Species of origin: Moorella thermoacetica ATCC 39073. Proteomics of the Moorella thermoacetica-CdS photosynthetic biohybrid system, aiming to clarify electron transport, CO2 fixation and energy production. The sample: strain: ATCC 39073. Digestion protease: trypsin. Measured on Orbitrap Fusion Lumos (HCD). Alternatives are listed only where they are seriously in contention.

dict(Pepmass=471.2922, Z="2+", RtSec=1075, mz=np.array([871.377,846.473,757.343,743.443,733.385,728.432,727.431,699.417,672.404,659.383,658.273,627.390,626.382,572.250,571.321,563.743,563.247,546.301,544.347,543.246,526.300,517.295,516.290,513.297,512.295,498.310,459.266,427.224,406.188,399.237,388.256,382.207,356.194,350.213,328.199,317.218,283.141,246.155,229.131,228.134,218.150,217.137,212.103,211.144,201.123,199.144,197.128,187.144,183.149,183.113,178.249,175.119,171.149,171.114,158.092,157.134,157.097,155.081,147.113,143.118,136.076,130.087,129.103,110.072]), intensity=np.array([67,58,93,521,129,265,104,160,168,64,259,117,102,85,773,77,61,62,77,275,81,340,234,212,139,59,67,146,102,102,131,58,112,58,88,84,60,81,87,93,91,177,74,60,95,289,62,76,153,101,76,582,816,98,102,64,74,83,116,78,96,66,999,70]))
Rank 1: VVAGAGVAVAK
How sure: firm
Not ruled out: n/a
PTMs: none
Theoretical neutral mass: 940.5706 Da
Precursor mass error: -0.8 ppm
Cleavages seen: 7 of 10
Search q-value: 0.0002
Neutral mass: 940.570 Da
Specificity: one end was not made by the enzyme
Residues the ladder does not order: G4-A5, G6-V7
Marked peaks:
147.113 y1
218.150 y2
317.218 y3
388.256 y4
544.347 y6
672.404 y8
743.443 y9
199.144 b2
129.103 y1-H2O
130.087 y1-NH3
201.123 y2-NH3
171.149 a2
228.134 int. VAG